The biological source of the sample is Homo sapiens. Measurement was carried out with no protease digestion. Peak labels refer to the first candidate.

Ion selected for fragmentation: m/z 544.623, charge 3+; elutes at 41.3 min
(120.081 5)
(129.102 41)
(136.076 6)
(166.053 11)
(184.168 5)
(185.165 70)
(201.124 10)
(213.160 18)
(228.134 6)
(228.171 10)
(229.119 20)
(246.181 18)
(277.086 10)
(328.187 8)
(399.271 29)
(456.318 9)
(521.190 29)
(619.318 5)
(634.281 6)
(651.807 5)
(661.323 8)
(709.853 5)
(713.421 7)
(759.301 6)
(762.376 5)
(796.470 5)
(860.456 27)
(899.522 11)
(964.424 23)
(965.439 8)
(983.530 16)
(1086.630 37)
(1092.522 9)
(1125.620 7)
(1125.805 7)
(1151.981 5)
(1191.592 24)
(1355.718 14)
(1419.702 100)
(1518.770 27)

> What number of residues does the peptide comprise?
Residues: 14.

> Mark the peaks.
166.053: y1; 185.165: a2; 201.124: VE-CO internal; 213.160: b2; 228.171: VK internal; 229.119: VE internal; 277.086: y2-H2O; 328.187: VVE internal; 521.190: y4; 634.281: y5; 762.376: y6; 964.424: y8; 1092.522: y9; 1191.592: y10; 1419.702: y12; 1518.770: y13

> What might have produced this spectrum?
LVVEVKSDKLPEEM[Oxidation] 99%

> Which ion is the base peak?
The m/z 1419.702 peak is y12, meaning the last 12 residues (VEVKSDKLPEEM), charge 1+.